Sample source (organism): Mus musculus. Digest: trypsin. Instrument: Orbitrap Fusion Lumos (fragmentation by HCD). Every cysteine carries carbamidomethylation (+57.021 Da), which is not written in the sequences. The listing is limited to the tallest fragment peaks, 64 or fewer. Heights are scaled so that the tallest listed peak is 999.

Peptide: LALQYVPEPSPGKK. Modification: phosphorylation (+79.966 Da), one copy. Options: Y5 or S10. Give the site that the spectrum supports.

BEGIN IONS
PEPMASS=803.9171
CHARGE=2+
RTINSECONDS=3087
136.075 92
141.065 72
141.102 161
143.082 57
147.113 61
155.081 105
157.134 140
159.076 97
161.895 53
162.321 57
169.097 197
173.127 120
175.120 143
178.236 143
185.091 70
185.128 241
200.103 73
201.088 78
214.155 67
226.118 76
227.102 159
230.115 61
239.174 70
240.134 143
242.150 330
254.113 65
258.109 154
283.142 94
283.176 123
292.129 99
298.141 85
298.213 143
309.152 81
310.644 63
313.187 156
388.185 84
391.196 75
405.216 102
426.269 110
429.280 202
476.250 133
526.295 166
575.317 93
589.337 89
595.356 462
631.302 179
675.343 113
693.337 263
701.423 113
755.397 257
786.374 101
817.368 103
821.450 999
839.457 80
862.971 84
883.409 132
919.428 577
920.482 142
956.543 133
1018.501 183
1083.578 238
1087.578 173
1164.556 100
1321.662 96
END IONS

With the modification on S10 there is a fit to y6 at 693.337, y8 at 919.428 and y9 at 1018.501; with it on Y5 there is not. S10 carries the modification: LALQYVPEPS[Phospho]PGKK.

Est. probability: 99%
Fragment matches: {"821.450": "y8-H3PO4", "919.428": "y8", "595.356": "y6-H3PO4", "242.150": "LQ internal", "693.337": "y6", "185.128": "b2", "1083.578": "y10-H3PO4", "429.280": "y4", "1018.501": "y9", "227.102": "PE internal", "313.187": "ALQ internal", "298.213": "b3", "157.134": "a2", "476.250": "ALQY internal", "283.176": "PGK internal", "426.269": "b4", "155.081": "PG internal", "405.216": "LQY internal", "1164.556": "y10-NH3", "292.129": "QY internal", "136.075": "Imm-Y", "589.337": "b5", "391.196": "QYV internal", "214.155": "LQ-CO internal", "147.113": "y1"}